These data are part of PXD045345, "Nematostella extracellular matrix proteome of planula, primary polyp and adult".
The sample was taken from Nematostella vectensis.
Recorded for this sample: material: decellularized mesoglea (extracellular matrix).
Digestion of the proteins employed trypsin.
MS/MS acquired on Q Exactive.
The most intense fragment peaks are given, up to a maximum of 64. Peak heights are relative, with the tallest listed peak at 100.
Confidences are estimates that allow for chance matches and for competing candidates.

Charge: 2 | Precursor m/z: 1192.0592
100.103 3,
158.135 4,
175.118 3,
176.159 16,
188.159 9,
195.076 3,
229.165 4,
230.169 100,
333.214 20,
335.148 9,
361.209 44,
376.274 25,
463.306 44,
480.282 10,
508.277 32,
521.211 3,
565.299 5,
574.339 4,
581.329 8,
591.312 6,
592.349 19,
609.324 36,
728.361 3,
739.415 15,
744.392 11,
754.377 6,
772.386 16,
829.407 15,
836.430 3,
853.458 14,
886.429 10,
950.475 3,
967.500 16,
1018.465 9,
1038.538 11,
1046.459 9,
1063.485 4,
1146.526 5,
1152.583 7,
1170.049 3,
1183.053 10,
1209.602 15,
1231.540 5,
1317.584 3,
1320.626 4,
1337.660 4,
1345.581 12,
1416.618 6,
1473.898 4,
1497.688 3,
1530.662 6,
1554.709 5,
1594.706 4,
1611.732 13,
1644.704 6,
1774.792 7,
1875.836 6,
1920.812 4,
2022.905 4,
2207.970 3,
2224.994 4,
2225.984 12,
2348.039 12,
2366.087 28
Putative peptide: [TMT6plex]-MFTYGGC[Carbamidomethyl]QGNANNFESK[TMT6plex]
Probability: 99%
PTMs: a TMT 6/10/11-plex tag on the N-terminus, carbamidomethylation on C7 and a TMT 6/10/11-plex tag on K17
Formula: C97[13C]8H157N25[15N]2O32S2
Calculated mass: 2382.1138 Da
Mass error: -4.2 ppm
Neutral mass: 2382.104 Da
Order not fixed by the main ion series: none
Peak annotations: whole tag (230.17), a1 (333.21), b1 (361.21), y1 (376.27), y2 (463.31), a2 (480.28), b2 (508.28), y3-18 (574.34), a3 (581.33), b3-18 (591.31), y3 (592.35), b3 (609.32), y4 (739.42), a4 (744.39), b4-18 (754.38), b4 (772.39), b5 (829.41), y5-17 (836.43), y5 (853.46), b6 (886.43), y6-17 (950.48), y6 (967.50), a7 (1018.47), y7 (1038.54), b7 (1046.46), y8 (1152.58), prec-18(2+) (1183.05), y9 (1209.60), b9 (1231.54), a10 (1317.58), y10-17 (1320.63), y10 (1337.66), b10 (1345.58), b11 (1416.62), y11 (1497.69), b12 (1530.66), y12 (1554.71), y13-17 (1594.71), y13 (1611.73), b13 (1644.70), y14 (1774.79), y15 (1875.84), b15 (1920.81), y16 (2022.91)